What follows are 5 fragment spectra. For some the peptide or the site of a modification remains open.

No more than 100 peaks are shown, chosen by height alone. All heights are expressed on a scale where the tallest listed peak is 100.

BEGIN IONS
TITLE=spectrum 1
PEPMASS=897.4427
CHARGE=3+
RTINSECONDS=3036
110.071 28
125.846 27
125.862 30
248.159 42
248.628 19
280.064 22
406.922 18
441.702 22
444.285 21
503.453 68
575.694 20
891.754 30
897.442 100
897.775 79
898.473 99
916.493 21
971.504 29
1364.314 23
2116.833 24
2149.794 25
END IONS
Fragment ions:
y2+	248.159
y4+	444.285
y9+	916.493
b8+	971.504
p-NH3+++	891.754
p+++	897.442
Imm-H	110.071
p+++ isotope	897.775
ID: ADYEKHKVYACEVTHQGLSSPVTK (0.60); none of these (0.40)

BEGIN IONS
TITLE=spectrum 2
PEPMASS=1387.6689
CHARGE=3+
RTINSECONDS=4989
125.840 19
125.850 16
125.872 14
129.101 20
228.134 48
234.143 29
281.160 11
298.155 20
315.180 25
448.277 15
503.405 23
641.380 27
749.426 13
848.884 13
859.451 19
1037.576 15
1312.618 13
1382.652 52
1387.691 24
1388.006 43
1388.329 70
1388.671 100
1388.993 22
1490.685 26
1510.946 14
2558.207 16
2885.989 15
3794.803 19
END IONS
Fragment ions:
y2+	234.143
y4+	448.277
y7+	749.426
y16++	859.451
b2+	228.134
b5+	641.380
y1-H2O+	129.101
ID: VQWKVDNALQSGNSQESVTEQDSKDSTYSLSSTLTLSK (0.60); none of these (0.40)

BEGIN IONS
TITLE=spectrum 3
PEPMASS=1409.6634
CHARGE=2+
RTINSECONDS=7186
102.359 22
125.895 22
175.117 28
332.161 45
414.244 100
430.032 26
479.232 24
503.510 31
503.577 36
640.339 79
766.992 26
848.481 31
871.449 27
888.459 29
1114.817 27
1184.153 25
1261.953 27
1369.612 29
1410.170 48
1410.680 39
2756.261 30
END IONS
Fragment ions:
y1+	175.117
y4+	414.244
y6+	640.339
y8+	888.459
b3+	332.161
b4+	479.232
ID: SLMFMQWGQLLDHDLDFTPEPAAR (0.90)

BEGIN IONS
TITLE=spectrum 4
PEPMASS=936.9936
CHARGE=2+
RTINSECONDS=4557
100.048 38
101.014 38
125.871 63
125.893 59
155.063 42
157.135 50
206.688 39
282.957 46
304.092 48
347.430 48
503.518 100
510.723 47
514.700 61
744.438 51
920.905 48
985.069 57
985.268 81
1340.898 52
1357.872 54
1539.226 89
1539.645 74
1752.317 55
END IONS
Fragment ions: no ion series assigned
ID: unidentified

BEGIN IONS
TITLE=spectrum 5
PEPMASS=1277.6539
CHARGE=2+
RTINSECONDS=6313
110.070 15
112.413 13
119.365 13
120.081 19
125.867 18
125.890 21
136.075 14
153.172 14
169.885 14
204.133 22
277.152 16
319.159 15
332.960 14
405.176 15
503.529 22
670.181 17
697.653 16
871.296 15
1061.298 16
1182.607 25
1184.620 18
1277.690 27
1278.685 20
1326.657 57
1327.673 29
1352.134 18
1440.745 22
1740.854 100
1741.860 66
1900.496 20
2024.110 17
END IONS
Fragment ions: no ion series assigned
ID: no peptide assigned

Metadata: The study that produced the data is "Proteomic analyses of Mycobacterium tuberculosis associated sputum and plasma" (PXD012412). Species listed for the study: Mycobacterium tuberculosis and Homo sapiens. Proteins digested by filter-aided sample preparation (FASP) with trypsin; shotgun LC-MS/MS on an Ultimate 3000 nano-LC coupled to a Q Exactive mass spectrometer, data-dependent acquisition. The peptides result from digestion with trypsin. The mass spectrometer used was Q Exactive, with HCD as the fragmentation method.